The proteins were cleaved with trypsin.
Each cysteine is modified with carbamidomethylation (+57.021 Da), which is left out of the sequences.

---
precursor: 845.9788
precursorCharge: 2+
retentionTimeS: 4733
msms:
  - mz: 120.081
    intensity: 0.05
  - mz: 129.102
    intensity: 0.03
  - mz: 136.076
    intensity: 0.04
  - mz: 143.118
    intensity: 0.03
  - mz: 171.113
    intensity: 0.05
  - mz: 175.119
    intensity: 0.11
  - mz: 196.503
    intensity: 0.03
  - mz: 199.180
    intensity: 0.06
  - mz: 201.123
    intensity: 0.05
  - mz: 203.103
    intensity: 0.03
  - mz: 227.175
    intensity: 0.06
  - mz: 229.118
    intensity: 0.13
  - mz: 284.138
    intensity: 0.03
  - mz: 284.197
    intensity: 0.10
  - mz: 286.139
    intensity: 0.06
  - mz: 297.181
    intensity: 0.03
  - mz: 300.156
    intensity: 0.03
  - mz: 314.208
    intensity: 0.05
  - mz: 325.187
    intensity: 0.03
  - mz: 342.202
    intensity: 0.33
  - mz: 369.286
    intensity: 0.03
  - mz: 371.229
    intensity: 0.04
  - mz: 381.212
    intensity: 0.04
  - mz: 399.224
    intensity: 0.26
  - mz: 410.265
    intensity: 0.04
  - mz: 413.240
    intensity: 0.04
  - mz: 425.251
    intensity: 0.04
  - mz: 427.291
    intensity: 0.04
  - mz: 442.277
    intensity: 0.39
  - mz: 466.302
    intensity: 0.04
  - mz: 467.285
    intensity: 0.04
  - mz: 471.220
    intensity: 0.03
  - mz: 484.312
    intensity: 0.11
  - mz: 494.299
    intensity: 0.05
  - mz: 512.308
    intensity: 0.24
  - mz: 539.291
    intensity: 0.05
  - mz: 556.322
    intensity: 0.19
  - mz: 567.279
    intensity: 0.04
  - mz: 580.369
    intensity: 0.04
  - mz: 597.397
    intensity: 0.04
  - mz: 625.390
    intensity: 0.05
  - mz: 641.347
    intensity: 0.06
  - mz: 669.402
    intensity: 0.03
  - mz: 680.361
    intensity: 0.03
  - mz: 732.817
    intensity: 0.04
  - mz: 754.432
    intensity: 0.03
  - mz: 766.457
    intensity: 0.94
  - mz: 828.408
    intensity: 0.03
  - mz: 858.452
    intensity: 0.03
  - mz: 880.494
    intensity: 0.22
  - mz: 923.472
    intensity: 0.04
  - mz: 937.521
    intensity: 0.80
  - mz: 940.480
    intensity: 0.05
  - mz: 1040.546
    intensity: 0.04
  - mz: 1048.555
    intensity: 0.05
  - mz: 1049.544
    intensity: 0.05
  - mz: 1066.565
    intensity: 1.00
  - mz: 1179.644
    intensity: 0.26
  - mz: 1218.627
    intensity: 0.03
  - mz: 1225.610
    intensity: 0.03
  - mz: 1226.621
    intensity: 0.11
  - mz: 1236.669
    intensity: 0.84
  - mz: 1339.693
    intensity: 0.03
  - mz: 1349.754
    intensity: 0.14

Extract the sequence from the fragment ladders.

The precursor's neutral mass is 1689.943 Da, given m/z 845.9788 and charge 2+.

Stepping through the y ions from the C-terminus, beginning from water plus a proton (19.018):
y1 175.119: +156.101 = R
y? 442.277: +267.158 = a gap that this step does not resolve
y? 556.322: +114.045 = N
y? 669.402: +113.080 = L/I
y? 766.457: +97.055 = P
y? 880.494: +114.037 = N
y? 937.521: +57.027 = G
y? 1066.565: +129.044 = E
y? 1179.644: +113.079 = L/I
y? 1236.669: +57.025 = G
y? 1349.754: +113.085 = L/I
Mass difference, last y ion to MH+: 341.20 = a gap that this step does not resolve

b fragments, read from the N-terminus, starting with one proton (1.007):
b2 229.118: +228.111 = tentatively D + L/I, or E + V, or M + P, order unknown
b3 342.202: +113.084 = L/I
b5 512.308: +170.106 = tentatively A + V, or G + L/I, order unknown
b6 625.390: +113.082 = L/I
b7 754.432: +129.042 = E

Combined: <gap 228.111>LLGLEGNPLN<gap 267.158>R. These steps give only the mass of each gap. I and L are not distinguished.

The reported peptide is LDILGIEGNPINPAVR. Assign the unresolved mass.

- LD: calculated 228.111, observed 228.111
- PAV: calculated 267.158, observed 267.158
Total: 1689.941 Da calculated, 1689.943 Da from the precursor.

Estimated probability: 99%
Fragment assignments: {"175.119": "y1+", "442.277": "y4+", "556.322": "y5+", "669.402": "y6+", "766.457": "y7+", "880.494": "y8+", "937.521": "y9+", "1066.565": "y10+", "1179.644": "y11+", "1236.669": "y12+", "1349.754": "y13+", "229.118": "b2+", "342.202": "b3+", "512.308": "b5+", "625.390": "b6+", "754.432": "b7+", "425.251": "y4-NH3+", "539.291": "y5-NH3+", "1048.555": "y10-H2O+", "1049.544": "y10-NH3+", "494.299": "b5-H2O+", "201.123": "a2+", "314.208": "a3+", "484.312": "a5+", "597.397": "a6+", "143.118": "LG-CO internal", "171.113": "LG internal", "199.180": "IL-CO internal", "227.175": "IL internal", "284.197": "ILG internal", "300.156": "GIE internal", "325.187": "NPI internal", "399.224": "DILG internal", "413.240": "LGIE internal"}